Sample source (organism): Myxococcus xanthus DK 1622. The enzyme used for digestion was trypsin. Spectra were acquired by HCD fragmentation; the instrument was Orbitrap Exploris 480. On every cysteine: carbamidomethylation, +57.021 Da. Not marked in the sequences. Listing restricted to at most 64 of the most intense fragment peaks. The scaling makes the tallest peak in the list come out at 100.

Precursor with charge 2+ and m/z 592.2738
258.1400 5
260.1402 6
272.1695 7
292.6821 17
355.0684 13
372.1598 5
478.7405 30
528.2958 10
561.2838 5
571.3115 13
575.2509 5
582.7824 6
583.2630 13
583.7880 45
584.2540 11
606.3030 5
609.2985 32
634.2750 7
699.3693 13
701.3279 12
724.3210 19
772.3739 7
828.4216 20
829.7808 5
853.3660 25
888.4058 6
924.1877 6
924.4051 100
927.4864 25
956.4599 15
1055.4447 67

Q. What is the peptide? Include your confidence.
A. {"KMAEDGTFER": "99%"}

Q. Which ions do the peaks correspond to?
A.
260.1402 b(2)
575.2509 b(5)
583.2630 precursor-H2O²⁺
609.2985 y(5)
724.3210 y(6)
853.3660 y(7)
924.4051 y(8)
1055.4447 y(9)

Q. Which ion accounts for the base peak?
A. The ion observed at m/z 924.4051 is y(8). It represents the last 8 residues (AEDGTFER), charge 1+.